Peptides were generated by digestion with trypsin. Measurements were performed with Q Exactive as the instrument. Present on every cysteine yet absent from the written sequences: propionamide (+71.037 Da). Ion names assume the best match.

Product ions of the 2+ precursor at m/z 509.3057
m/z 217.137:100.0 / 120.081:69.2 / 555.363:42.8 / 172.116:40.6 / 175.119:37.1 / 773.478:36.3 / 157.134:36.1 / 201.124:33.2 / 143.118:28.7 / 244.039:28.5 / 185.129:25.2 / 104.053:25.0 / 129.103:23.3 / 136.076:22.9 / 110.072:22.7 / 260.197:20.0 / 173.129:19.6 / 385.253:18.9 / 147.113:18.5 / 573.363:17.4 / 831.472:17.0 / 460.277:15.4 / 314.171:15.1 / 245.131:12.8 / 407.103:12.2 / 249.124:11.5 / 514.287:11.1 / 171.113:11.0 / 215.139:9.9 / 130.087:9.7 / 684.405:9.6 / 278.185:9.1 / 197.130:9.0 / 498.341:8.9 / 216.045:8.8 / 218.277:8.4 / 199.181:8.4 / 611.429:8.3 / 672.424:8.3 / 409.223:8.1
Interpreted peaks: 217.137 [a2], 773.478 [y7], 104.053 [immonium M], 129.103 [y1-H2O], 260.197 [y2], 147.113 [y1], 573.363 [y5], 460.277 [y4], 314.171 [int. IAE], 245.131 [b2], 130.087 [y1-NH3], 672.424 [y6]
ID: MITVIAEIK
Chance of being right: 99%
Other contenders: none close
Modifications: none | Molecular formula: C46H84N10O13S | Theoretical neutral mass: 1016.5940 Da | Mass error: +2.8 ppm | Matched intensity: 34% | Backbone bonds with an ion: 6 of 8 | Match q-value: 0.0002 | Order taken from the database: M1-I2, A6-E7